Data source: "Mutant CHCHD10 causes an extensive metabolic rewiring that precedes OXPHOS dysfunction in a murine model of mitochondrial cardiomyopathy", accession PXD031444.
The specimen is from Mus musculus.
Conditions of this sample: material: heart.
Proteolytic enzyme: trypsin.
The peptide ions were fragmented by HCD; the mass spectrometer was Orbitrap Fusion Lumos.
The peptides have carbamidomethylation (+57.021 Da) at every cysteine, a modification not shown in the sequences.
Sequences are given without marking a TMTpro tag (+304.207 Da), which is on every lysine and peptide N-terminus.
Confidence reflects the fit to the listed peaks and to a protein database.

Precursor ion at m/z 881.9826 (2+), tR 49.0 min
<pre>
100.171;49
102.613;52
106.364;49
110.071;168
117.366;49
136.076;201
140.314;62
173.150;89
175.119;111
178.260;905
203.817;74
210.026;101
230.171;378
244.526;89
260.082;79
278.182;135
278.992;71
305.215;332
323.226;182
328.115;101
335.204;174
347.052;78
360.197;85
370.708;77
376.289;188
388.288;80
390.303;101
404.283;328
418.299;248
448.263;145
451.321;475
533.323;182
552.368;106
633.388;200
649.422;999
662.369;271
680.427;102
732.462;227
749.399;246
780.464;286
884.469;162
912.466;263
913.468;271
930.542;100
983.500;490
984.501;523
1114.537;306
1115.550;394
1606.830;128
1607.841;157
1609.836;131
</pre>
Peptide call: VEESYAMPTK - near certain, 99%
Mods: only the fixed ones
Chemical formula: C66[13C]14H129N13[15N]4O24S
Mass error: +2.2 ppm
Explained intensity: 56%
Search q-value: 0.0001
Source protein: Large ribosomal subunit protein mL48 (Mrpl48, Q8JZS9)
Measured neutral mass: 1761.951 Da
Stretches of unproven order: none
Peak assignments: 136.08 imm Y, 305.22 intact tag, 376.29 a_1, 404.28 b_1, 451.32 y_1, 533.32 b_2, 552.37 y_2, 649.42 y_3, 662.37 b_3, 749.40 b_4, 780.46 y_4, 884.47 a_5, 912.47 b_5, 913.47 b_5 isotope, 983.50 b_6, 984.50 b_6 isotope, 1114.54 b_7, 1115.55 b_7 isotope